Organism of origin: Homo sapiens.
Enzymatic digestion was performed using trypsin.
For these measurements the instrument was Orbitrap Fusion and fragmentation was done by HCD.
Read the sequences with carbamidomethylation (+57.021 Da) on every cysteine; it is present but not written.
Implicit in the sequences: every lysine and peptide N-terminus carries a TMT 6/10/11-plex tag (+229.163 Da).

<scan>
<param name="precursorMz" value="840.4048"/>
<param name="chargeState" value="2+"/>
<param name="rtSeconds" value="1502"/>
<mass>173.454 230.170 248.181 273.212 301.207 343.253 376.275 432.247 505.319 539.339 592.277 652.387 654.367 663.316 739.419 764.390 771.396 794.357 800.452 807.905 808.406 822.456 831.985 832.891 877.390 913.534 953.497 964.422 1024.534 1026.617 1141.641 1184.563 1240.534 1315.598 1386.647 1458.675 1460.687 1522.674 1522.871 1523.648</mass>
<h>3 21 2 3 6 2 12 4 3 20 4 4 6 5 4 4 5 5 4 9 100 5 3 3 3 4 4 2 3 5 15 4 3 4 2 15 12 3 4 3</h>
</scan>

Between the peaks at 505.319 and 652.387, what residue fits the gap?
The peaks are 147.068 apart, matching phenylalanine (F) with residue mass 147.068.

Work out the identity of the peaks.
{"376.275": "y(1)+ +K", "505.319": "y(2)+ +E", "652.387": "y(3)+ +F", "739.419": "y(4)+ +S", "301.207": "b(1)+ +A", "432.247": "b(2)+ +M", "592.277": "b(3)+ +C", "663.316": "b(4)+ +A", "794.357": "b(5)+ +M", "822.456": "y(5)-CH4SO+", "953.497": "y(6)-CH4SO+", "1024.534": "y(7)-CH4SO+", "1184.563": "y(8)-CH4SO+", "1315.598": "y(9)-CH4SO+", "877.390": "b(6)-CH4SO+", "964.422": "b(7)-CH4SO+", "1240.534": "b(9)-CH4SO+", "273.212": "a(1)+", "808.406": "precursor-CH4SO++", "230.170": "intact tag"}

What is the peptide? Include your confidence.
AMCAMM(ox)SFEK [high]

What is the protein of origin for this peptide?
Protein-glutamine gamma-glutamyltransferase 4 (TGM4, P49221), residues 215 to 224.

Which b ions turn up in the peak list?
b1, b2, b3, b4 and b5.